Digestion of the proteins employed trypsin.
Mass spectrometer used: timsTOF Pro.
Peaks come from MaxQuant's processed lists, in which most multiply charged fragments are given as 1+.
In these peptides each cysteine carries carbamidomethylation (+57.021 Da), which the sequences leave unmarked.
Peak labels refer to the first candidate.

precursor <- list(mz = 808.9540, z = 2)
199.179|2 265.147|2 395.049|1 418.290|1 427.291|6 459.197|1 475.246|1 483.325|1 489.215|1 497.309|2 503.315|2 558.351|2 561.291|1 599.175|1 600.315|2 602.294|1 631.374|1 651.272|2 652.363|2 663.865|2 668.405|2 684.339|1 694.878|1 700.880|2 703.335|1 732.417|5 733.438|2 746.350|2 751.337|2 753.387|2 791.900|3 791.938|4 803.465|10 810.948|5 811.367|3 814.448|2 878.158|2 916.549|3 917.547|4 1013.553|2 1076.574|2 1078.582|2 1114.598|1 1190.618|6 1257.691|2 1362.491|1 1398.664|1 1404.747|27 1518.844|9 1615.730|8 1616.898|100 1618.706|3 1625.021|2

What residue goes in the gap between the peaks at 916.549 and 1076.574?
The gap amounts to 160.025; the matching residue is cysteine (C) with carbamidomethylation at residue mass 160.031.

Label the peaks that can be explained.
y_5 503.315
y_7 732.417
y_8 803.465
y_9 916.549
y_10 1076.574
y_11 1190.618
y_12 1404.747
b_3 427.291
b_6 814.448
b_8 1013.553
b_9 1114.598
b_5-NH3 684.339
p 1616.898
K[hydroxyisobutyryl]NC internal 489.215
IK[hydroxyisobutyryl]NC internal 602.294

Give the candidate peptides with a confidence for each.
VIK[hydroxyisobutyryl]NCIAQTSAVVK (0.90)

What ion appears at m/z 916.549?
At m/z 916.549 the ion is y_9, which denotes the last 9 residues (IAQTSAVVK), charge 1+.